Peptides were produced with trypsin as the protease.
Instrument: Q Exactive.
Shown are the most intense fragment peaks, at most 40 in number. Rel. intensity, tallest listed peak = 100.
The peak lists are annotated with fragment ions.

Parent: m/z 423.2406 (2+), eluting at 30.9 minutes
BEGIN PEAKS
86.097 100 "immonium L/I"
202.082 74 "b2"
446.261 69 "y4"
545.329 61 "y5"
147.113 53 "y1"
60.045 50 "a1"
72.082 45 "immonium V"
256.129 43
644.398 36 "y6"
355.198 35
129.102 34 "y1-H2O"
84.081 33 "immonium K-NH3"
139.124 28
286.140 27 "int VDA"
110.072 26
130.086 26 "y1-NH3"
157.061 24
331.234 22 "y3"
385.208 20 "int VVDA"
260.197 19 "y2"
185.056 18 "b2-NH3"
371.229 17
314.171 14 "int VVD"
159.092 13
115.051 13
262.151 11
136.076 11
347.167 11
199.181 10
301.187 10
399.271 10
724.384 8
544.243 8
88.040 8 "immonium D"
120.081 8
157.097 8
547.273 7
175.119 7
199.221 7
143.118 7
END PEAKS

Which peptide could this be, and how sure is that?
SNVVDAIK
Certainty: 99%

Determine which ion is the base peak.
m/z: 86.097 | Ion: immonium L/I | Description: the immonium ion of leucine or isoleucine

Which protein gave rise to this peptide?
Chromosome partition protein Smc (smc, A0A0B7GWL8, Treponema phagedenis), residues 38 to 45 (other genes whose proteins hold it: 1).